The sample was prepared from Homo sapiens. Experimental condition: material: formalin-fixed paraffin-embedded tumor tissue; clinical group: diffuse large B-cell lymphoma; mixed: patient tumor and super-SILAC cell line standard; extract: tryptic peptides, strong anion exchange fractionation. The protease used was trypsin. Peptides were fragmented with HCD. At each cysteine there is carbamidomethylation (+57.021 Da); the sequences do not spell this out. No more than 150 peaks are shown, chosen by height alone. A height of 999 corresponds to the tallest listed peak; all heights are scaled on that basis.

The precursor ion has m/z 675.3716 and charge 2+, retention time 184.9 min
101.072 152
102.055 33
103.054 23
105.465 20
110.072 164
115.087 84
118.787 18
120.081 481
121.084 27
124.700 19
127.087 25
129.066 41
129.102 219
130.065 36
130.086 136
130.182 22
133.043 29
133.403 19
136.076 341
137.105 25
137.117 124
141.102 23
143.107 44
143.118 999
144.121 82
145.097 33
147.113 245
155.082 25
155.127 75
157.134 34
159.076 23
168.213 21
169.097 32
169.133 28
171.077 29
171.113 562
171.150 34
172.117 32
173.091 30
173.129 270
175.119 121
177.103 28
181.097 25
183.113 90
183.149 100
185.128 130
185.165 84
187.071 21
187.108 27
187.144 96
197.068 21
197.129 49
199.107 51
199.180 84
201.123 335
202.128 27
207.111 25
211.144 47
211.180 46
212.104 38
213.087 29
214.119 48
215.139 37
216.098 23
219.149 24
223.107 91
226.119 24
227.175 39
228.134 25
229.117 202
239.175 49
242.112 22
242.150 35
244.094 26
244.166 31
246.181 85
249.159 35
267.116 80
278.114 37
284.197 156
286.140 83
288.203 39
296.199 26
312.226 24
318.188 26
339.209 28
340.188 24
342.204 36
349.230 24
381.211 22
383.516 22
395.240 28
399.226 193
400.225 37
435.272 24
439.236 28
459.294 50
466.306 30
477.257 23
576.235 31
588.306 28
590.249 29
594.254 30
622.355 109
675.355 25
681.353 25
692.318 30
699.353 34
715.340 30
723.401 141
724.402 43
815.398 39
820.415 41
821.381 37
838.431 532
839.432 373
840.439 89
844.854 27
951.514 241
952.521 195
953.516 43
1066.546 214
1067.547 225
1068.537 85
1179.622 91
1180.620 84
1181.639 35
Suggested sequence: GILDLN[+0.9840]TYNVVK
Confidence: 99%
Elemental formula: C61H100N14O20
Theoretical neutral mass: 1348.7238 Da
Protein match: 1-phosphatidylinositol 4,5-bisphosphate phosphodiesterase gamma-2 (PLCG2, P16885)
Residues: 851-862
What each peak is:
y1 147.113
y2 246.181
y4 459.294
y5 622.355
y6 723.401
y7 838.431
y8 951.514
y9 1066.546
y10 1179.622
b2 171.113
b3 284.197
b4 399.226
y1-18 129.102
y1-17 130.086
y7-18 820.415
b4-18 381.211
a2 143.118
internal IL-28 199.180
internal LD-28 201.123
internal NV 214.119
internal IL 227.175
internal LD 229.117
internal YN 278.114
internal ILD 342.204
Y immonium 136.076
a2+i 144.121
b2+i 172.117
internal LD-28+i 202.128
y6+i 724.402
y7+i 839.432
y7+2i 840.439
y8+i 952.521
y9+i 1067.547
y10+i 1180.620